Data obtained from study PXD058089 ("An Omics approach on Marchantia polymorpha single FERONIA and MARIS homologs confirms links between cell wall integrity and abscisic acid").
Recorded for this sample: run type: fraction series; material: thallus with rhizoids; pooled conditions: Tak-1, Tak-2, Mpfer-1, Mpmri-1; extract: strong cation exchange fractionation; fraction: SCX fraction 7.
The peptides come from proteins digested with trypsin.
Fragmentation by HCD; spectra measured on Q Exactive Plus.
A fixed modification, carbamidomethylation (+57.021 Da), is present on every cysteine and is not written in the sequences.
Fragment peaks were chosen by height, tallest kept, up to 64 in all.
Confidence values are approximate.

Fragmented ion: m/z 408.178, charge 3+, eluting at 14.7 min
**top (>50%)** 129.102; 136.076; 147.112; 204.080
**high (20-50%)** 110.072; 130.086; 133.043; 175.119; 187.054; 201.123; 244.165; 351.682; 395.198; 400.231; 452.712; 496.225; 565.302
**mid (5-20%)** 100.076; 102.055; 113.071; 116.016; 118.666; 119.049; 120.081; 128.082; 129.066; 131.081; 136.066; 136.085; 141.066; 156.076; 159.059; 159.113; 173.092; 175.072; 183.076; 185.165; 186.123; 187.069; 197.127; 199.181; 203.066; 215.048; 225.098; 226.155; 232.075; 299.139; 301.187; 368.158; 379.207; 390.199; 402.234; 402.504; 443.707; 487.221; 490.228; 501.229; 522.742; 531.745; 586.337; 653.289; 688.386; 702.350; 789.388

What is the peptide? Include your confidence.
1) CASN(+0.98)SHYTGPK 0.99

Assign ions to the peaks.
y1 (147.11), y2 (244.17), y3 (301.19), y4 (402.23), y5 (565.30), y6 (702.35), y6++ (351.68), y7 (789.39), y7++ (395.20), y8++ (452.71), y9++ (496.23), y10++ (531.75), b2 (232.08), y1-H2O (129.10), y1-NH3 (130.09), y2-H2O (226.16), y8-H2O++ (443.71), y9-H2O++ (487.22), y10-H2O++ (522.74), a1 (133.04), a2 (204.08), precursor-NH3+++ (402.50), int(SN(+0.98)-CO) (175.07), int(SN(+0.98)) (203.07), int(SH) (225.10), immonium H (110.07), immonium Y (136.08)

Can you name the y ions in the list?
y1, y2, y3, y4, y5, y6, y7, y8, y9 and y10.